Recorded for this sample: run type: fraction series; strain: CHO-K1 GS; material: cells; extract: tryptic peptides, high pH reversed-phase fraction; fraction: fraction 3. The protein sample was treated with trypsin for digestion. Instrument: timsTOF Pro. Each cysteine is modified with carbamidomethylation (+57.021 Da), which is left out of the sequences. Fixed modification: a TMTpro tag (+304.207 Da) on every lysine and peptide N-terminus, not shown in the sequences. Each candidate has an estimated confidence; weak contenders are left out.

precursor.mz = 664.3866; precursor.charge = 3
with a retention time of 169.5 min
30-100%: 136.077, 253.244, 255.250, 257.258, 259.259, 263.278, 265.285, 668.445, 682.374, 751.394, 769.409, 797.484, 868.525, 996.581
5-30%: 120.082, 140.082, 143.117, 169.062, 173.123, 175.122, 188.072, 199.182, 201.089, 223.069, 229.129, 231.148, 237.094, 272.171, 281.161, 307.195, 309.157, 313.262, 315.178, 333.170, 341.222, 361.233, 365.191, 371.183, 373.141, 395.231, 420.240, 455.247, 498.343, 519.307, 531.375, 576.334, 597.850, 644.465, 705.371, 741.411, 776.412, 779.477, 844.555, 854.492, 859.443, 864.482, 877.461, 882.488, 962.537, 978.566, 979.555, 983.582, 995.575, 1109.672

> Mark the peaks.
175.122 y1 | 272.171 y2 | 498.343 y4 | 668.445 y6 | 797.484 y7 | 868.525 y8 | 996.581 y9 | 1109.672 y10 | 420.240 b1 | 519.307 b2 | 682.374 b3 | 769.409 b4 | 882.488 b5 | 995.575 b6 | 779.477 y7-18 | 978.566 y9-18 | 979.555 y9-17 | 751.394 b4-18 | 864.482 b5-18 | 741.411 a4 | 854.492 a5 | 136.077 imm Y

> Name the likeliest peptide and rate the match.
DVYSILQAEGILLPR - almost certain, 99%

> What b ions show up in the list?
b1, b2, b3, b4, b5 and b6.

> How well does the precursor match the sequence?
Error -2.2 ppm vs. calculated m/z 664.3881.

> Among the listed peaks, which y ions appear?
y1, y2, y4, y6, y7, y8, y9 and y10.